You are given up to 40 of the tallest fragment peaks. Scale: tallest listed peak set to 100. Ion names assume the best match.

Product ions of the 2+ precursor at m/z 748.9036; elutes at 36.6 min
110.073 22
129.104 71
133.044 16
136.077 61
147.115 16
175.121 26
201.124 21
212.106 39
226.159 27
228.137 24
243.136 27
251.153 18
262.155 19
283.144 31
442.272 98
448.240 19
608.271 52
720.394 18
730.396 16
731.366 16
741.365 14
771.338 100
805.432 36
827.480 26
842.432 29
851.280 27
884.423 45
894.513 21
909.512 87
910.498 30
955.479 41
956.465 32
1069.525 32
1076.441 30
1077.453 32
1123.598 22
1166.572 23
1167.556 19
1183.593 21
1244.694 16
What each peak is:
ion	m/z
y4	442.272
y8	909.512
y1-H2O	129.104
y10-NH3	1166.572
b2	201.124
y10	1183.593
y1	147.115
imm C(cam)	133.044
Suggested sequence: VTLNC[Carbamidomethyl]PELQPPTK (confidence 0.99)
Modifications: carbamidomethylation on C5
Elemental formula: C65H109N17O21S
Precursor mass error: +14.8 ppm
Backbone bonds with an ion: 5 of 12
Precursor neutral mass: 1495.793 Da
Order not shown by the fragments: V1-T2, N4-C5, P6-Q9, P10-T12

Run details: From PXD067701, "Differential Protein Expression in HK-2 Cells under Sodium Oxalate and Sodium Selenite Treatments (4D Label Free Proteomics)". Sample organism: Homo sapiens. Sample details: strain: HK-2; material: cells; treatment: sodium oxalate. Cleaved with trypsin. Peptides were fragmented with HCD and the spectra were recorded on Q Exactive.